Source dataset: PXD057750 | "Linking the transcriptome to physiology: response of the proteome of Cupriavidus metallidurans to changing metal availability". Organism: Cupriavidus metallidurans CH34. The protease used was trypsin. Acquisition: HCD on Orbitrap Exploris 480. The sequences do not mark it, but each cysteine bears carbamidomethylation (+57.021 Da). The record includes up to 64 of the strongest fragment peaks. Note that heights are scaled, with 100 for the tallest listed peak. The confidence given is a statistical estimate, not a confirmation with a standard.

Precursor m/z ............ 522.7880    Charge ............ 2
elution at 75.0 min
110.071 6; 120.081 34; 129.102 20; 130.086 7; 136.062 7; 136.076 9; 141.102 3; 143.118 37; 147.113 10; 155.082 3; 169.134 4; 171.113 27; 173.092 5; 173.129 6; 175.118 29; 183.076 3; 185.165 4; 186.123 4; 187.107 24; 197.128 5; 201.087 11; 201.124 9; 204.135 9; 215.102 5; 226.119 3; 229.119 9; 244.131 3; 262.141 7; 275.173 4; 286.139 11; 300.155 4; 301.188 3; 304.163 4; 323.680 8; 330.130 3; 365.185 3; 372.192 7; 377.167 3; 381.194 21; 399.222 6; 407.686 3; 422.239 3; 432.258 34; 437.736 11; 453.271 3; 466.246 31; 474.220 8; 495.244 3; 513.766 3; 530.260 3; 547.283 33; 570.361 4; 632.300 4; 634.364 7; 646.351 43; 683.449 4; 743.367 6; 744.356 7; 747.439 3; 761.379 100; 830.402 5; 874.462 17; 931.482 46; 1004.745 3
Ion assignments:
y1: 175.118
y2: 304.163
y3: 432.258
y4: 547.283
y5: 646.351
y5++: 323.680
y6: 761.379
y6++: 381.194
y7: 874.462
y7++: 437.736
y8: 931.482
y8++: 466.246
b2: 171.113
b4: 399.222
y4-NH3: 530.260
y6-H2O: 743.367
y6-NH3: 744.356
y6-H2O++: 372.192
a2: 143.118
DV-CO internal: 187.107
ID-CO internal: 201.124
DV internal: 215.102
ID internal: 229.119
DK internal: 244.131
GID internal: 286.139
DVD internal: 330.130
Possible peptides:
* LGIDVDKER | 99%
Modifications: none
Chemical formula: C44H77N13O16
Precursor mass error: +0.3 ppm
Cleavages seen: 8 of 8
Measured neutral mass: 1043.561 Da
Specificity: one end was not made by the enzyme
Order not shown by the fragments: none